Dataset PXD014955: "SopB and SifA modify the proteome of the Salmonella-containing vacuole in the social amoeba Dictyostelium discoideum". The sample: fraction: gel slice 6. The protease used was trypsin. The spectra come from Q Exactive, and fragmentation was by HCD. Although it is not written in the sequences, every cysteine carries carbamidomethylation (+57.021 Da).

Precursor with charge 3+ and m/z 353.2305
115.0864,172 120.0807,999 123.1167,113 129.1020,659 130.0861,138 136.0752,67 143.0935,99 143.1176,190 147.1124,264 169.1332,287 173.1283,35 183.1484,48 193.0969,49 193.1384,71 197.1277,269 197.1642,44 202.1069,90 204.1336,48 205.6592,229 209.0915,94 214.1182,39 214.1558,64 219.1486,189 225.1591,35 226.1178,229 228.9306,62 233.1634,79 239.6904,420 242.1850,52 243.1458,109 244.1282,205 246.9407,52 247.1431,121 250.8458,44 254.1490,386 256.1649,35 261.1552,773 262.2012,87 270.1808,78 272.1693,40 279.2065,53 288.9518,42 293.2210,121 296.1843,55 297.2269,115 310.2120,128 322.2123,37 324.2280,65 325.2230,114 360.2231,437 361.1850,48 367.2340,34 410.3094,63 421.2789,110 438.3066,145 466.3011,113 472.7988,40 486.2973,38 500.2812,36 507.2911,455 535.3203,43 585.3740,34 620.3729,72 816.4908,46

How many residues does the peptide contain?
9 residues long.

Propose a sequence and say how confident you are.
IKPVLFVNK
Estimated confidence: confident
Competing matches: none found

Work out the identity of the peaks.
{"Imm-F": 120.0807, "y1-H2O": 129.1020, "y1-NH3": 130.0861, "y1": 147.1124, "PV-CO internal": 169.1332, "PV internal": 197.1277, "VN internal": 214.1182, "FV-CO internal": 219.1486, "b2-NH3": 225.1591, "b2": 242.1850, "y2-H2O": 243.1458, "y2-NH3": 244.1282, "FV internal": 247.1431, "y4^2": 254.1490, "y2": 261.1552, "PVL internal": 310.2120, "b3-NH3": 322.2123, "KPV internal": 325.2230, "y3": 360.2231, "FVN internal": 361.1850, "a4": 410.3094, "b4-NH3": 421.2789, "b4": 438.3066, "y8^2": 472.7988, "y4": 507.2911, "y5": 620.3729, "y7": 816.4908}

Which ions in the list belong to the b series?
b2 and b4.

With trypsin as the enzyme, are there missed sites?
The peptide contains none.

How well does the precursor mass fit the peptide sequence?
Taking 353.2305 as the calculated m/z, the error equals +0.1 ppm.

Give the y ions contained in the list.
y1, y2, y3, y4, y5, y7 and y8.